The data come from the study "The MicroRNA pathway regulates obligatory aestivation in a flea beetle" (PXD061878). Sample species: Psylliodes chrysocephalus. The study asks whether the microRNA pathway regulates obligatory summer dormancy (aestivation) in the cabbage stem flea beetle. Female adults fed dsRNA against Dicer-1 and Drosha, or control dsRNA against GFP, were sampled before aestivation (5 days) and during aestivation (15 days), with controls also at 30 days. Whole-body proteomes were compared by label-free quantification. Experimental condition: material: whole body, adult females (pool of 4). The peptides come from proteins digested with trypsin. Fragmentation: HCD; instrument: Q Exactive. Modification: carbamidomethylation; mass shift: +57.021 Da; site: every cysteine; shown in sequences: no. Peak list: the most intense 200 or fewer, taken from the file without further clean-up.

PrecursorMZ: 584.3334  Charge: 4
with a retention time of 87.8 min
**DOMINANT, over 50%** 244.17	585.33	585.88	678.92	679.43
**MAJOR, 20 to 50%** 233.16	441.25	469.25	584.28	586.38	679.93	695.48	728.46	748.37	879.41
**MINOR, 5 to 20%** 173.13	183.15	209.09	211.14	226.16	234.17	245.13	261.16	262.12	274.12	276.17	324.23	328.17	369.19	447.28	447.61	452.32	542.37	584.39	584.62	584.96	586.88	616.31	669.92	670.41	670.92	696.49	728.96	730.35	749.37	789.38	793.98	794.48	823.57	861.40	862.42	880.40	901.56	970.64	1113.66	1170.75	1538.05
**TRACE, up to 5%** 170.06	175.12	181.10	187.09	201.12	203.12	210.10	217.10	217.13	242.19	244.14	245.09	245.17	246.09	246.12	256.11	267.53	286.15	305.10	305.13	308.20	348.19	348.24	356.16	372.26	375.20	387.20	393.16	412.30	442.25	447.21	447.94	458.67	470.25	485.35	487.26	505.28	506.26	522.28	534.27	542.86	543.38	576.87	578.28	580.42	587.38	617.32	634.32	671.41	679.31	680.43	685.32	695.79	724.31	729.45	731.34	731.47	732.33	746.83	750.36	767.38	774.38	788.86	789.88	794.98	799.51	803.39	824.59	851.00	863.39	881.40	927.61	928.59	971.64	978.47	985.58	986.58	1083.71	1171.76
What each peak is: 173.13 (internal SL-CO), 183.15 (internal PL-CO), 201.12 (internal SL), 209.09 (b2-H2O), 210.10 (b2-H2O isotope), 211.14 (internal PL), 217.13 (internal PF-CO), 226.16 (y2-H2O), 233.16 (internal FI-CO), 234.17 (internal FI-CO isotope), 242.19 (internal LK), 244.17 (y2), 245.13 (internal PF), 245.17 (y2 isotope), 246.09 (internal NM), 246.12 (internal WS-CO), 256.11 (internal WS-H2O), 261.16 (internal FI), 262.12 (internal FN), 274.12 (internal WS), 276.17 (internal FK), 286.15 (internal VW), 324.23 (y8+++), 348.19 (internal SLF), 348.24 (y6++), 356.16 (b3-H2O), 369.19 (internal WSL-H2O), 372.26 (y3), 375.20 (internal IFN), 387.20 (internal WSL), 393.16 (internal FNM), 412.30 (y7++), 452.32 (internal KPLL), 469.25 (b4-H2O), 485.35 (y4), 487.26 (b4), 534.27 (internal WSLF), 542.37 (y9++), 542.86 (y9++ isotope), 576.87 (y10-H2O++), 616.31 (b5-H2O), 634.32 (b5), 669.92 (y11-H2O++), 670.41 (y11-NH3++), 670.92 (y11-NH3++ isotope), 678.92 (y11++), 679.43 (y11++ isotope), 679.93 (y11++ 2nd isotope), 680.43 (y11++ 3rd isotope), 695.48 (y6), 696.49 (y6 isotope), 728.46 (y12++), 728.96 (y12++ isotope), 729.45 (y12++ 2nd isotope), 730.35 (b6-H2O), 731.34 (b6-NH3), 748.37 (b6), 749.37 (b6 isotope), 750.36 (internal PFIFNM), 793.98 (y13++), 794.48 (y13++ isotope), 794.98 (y13++ 2nd isotope), 823.57 (y7), 851.00 (y14++), 861.40 (b7-H2O), 879.41 (b7), 970.64 (y8), 971.64 (y8 isotope), 978.47 (b8), 1083.71 (y9), 1170.75 (y10), 1171.76 (y10 isotope)
Suggested sequence: EPFIFNMVWSLFKPLLKPK
Confidence in the match: very high, 99%
PTMs: none
Theoretical neutral mass: 2333.3010 Da
Intensity explained: 64%
Bonds covered: 13 of 18
Protein match: CRAL-TRIO domain-containing protein (PSYICH_LOCUS7455, A0A9P0GCG0)
Protein positions: 206-224
Species: Psylliodes chrysocephalus
Neutral mass: 2333.304 Da
Residues whose order the peaks leave open: E1-I4, P14-L15, P18-K19